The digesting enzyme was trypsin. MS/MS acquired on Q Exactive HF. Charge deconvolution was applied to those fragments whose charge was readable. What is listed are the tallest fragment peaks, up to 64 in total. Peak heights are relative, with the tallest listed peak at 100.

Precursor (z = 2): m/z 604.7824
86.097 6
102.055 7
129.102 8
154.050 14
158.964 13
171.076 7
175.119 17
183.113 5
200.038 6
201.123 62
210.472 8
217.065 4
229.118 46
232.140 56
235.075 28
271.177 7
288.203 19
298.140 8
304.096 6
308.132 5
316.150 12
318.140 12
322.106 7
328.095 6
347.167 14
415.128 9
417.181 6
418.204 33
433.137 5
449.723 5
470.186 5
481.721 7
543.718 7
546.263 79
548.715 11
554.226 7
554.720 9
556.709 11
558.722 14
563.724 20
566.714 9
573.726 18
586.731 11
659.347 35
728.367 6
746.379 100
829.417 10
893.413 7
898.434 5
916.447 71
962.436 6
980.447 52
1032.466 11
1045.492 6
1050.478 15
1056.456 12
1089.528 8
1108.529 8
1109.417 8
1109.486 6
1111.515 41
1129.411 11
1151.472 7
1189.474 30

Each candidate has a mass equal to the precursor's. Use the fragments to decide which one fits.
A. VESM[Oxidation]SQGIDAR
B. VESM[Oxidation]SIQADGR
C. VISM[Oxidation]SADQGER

B = VESM[Oxidation]SIQADGR. The b and y ion matches total 8 for A, 12 for B and 2 for C.

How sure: 99%
Fragment annotation: 746.379 y(7); 546.263 y(5); 916.447 y(9)-CH4SO; 201.123 a(2); 232.140 y(2); 980.447 y(9); 229.118 b(2); 659.347 y(6); 418.204 y(4); 235.075 internal-SM[Oxidation]; 175.119 y(1); 347.167 y(3); 316.150 b(3); 829.417 y(8)-CH4SO; 298.140 b(3)-H2O; 102.055 immonium E; 481.721 y(9)-H2O^2; 893.413 y(8); 322.106 internal-SM[Oxidation]S; 728.367 y(7)-H2O; 86.097 immonium L/I; 1045.492 y(10)-CH4SO; 304.096 internal-SM[Oxidation]S-H2O; 962.436 y(9)-H2O; 1109.486 y(10); 217.065 internal-SM[Oxidation]-H2O